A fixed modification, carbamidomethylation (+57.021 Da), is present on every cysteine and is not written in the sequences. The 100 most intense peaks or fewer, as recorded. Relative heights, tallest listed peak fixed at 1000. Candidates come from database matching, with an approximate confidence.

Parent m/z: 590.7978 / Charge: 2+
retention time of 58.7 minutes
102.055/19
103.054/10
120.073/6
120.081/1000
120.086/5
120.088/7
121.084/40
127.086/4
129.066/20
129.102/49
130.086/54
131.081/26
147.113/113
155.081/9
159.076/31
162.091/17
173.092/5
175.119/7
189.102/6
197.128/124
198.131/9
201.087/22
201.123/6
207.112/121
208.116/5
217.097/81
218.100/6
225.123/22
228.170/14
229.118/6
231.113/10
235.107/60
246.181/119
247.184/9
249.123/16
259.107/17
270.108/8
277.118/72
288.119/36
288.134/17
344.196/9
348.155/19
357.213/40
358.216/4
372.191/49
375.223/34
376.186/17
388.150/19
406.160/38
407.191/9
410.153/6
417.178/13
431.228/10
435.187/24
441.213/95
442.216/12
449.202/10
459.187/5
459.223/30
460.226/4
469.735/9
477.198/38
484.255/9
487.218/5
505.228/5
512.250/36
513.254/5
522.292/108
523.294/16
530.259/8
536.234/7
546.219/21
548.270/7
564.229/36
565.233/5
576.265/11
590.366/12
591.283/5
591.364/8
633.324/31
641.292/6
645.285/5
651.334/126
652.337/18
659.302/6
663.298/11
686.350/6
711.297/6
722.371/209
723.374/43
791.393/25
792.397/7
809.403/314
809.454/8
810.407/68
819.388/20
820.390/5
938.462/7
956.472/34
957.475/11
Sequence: [-17.0265]-QIFSAEFEVK - near certain
Mods: cyclisation to pyroglutamate on the N-terminus | Formula: C56H81N11O17 | Mass error: -0.1 ppm | Intensity explained: 91% | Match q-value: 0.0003 | Observed mass: 1179.581 Da | Order not fixed by the main ion series: Q1-I2
Peaks accounted for: 102.055 imm(E), 120.081 imm(F), 121.084 imm(F) isotope, 129.102 y1-H2O, 130.086 y1-NH3, 131.081 SA-CO internal, 147.113 y1, 159.076 SA internal, 173.092 AE-CO internal, 197.128 a2, 198.131 a2 isotope, 201.087 AE internal, 201.123 EV-CO internal, 207.112 b2-H2O, 208.116 b2-H2O isotope, 217.097 FS-H2O internal, 218.100 FS-H2O internal isotope, 225.123 b2, 228.170 y2-H2O, 229.118 EV internal, 235.107 FS internal, 246.181 y2, 247.184 y2 isotope, 249.123 EF-CO internal, 259.107 EF-H2O internal, 270.108 SAE-H2O internal, 277.118 EF internal, 288.119 SAE internal, 344.196 a3, 348.155 AEF internal, 357.213 y3-H2O, 358.216 y3-H2O isotope, 372.191 b3, 375.223 y3, 376.186 FEV internal, 388.150 EFE-H2O internal, 406.160 EFE internal, 431.228 a4, 435.187 FSAE internal, 441.213 b4-H2O, 442.216 b4-H2O isotope, 459.223 b4, 460.226 b4 isotope, 469.735 y8-H2O 2+, 477.198 AEFE internal, 505.228 EFEV internal, 512.250 b5-H2O, 513.254 b5-H2O isotope, 522.292 y4, 523.294 y4 isotope, 530.259 b5, 633.324 y5-H2O, 641.292 b6-H2O, 651.334 y5, 652.337 y5 isotope, 659.302 b6, 722.371 y6, 723.374 y6 isotope, 791.393 y7-H2O, 792.397 y7-H2O isotope, 809.403 y7, 810.407 y7 isotope, 938.462 y8-H2O, 956.472 y8, 957.475 y8 isotope

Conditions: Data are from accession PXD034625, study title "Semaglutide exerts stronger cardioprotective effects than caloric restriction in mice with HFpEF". The sample analysed here came from Mus musculus. Conditions of this sample: material: blood plasma. The peptides result from digestion with trypsin. Peptide fragmentation: HCD.